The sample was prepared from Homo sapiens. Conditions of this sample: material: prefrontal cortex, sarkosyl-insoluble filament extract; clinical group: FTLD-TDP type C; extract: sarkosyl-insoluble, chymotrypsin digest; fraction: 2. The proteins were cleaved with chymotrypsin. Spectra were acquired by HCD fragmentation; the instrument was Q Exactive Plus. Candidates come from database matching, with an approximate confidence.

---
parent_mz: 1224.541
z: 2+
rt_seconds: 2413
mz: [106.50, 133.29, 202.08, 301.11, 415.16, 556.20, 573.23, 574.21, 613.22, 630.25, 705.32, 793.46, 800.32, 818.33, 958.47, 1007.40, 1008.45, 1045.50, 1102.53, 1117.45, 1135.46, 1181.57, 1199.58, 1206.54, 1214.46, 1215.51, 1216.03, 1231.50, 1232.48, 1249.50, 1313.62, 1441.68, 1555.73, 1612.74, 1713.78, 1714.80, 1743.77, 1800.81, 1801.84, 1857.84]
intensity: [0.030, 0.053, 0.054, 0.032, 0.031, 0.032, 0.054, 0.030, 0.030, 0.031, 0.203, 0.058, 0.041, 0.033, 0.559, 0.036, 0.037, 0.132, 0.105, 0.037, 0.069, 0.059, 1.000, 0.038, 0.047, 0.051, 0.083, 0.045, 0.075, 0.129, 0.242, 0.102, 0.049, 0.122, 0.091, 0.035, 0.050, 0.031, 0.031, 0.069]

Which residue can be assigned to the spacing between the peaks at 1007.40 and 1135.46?
Peak-to-peak difference 128.06; matches glutamine (Q), residue mass 128.06.

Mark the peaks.
202.08	b2
415.16	b5-H2O
573.23	b7-H2O
574.21	b7-NH3
630.25	b8-H2O
705.32	y7
818.33	b10-H2O
958.47	y9
1007.40	b12
1045.50	y10
1102.53	y11
1117.45	b13-H2O
1135.46	b13
1181.57	y12-H2O
1199.58	y12
1216.03	precursor-NH3 2+
1231.50	b14-H2O
1232.48	b14-NH3
1249.50	b14
1313.62	y13
1441.68	y14
1555.73	y15
1612.74	y16
1743.77	b19
1857.84	y19

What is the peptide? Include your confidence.
NSGSSGTGSTGNQNPGSPRPGSTGTW
P(correct): 0.99